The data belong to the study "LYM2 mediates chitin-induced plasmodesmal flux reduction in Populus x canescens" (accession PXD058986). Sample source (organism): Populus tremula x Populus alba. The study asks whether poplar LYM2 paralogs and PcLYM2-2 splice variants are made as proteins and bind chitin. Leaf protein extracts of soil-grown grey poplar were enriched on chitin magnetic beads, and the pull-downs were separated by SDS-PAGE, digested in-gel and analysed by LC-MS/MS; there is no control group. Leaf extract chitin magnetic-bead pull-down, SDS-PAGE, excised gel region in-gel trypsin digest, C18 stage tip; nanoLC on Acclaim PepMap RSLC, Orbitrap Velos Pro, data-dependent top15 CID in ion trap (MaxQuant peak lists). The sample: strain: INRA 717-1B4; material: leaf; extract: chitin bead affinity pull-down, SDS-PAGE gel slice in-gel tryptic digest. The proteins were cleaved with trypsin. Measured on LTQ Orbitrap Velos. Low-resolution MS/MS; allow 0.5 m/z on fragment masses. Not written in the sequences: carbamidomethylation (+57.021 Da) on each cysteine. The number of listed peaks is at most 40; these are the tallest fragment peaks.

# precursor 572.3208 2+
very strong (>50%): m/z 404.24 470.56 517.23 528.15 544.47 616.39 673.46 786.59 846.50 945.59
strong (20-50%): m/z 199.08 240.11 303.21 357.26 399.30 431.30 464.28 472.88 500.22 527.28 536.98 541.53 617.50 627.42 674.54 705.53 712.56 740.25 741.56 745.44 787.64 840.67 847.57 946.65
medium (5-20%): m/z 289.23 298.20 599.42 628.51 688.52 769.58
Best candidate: VVVTEVLDGGR (near certain)
PTMs: none | Precursor error: -2.2 ppm | Intensity explained: 37% | Cleavages seen: 7 of 10 | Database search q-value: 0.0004 | Order not shown by the fragments: G9-R11
Annotation:
945.59	y9
846.50	y8
517.23	y5
616.39	y6
404.24	y4
847.57	y8 isotope
627.42	b6
399.30	b4
745.44	y7
946.65	y9 isotope
199.08	b2
617.50	y6 isotope
298.20	b3
599.42	a6 or y6-NH3
289.23	y3